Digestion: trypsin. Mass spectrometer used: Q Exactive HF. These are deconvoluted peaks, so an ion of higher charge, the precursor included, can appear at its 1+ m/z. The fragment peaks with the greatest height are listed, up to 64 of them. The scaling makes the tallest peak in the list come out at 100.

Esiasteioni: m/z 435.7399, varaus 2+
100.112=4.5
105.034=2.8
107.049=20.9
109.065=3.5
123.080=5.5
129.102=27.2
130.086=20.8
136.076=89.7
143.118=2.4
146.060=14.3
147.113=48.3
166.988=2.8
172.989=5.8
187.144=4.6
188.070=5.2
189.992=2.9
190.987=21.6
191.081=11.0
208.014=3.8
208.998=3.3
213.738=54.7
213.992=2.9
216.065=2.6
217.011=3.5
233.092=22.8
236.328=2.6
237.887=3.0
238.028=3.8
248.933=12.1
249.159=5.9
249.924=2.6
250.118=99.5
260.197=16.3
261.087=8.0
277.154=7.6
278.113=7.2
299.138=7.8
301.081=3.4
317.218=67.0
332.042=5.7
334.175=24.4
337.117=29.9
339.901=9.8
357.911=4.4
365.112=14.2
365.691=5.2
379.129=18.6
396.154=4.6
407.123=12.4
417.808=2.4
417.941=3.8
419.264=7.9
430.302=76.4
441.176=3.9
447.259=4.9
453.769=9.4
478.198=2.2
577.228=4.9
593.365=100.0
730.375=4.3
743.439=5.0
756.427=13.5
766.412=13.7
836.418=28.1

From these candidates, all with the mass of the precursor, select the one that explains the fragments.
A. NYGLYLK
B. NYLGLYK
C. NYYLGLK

Answer: C

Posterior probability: 0.99
Identified fragments:
y1	147.113
y2	260.197
y3	317.218
y4	430.302
y5	593.365
y6	756.427
b2	278.113
b3	441.176
y1-H2O	129.102
y1-NH3	130.086
b2-NH3	261.087
a2	250.118
int YL-CO	249.159
int YL	277.154
int YLG	334.175
int YLGL	447.259
Y immonium	136.076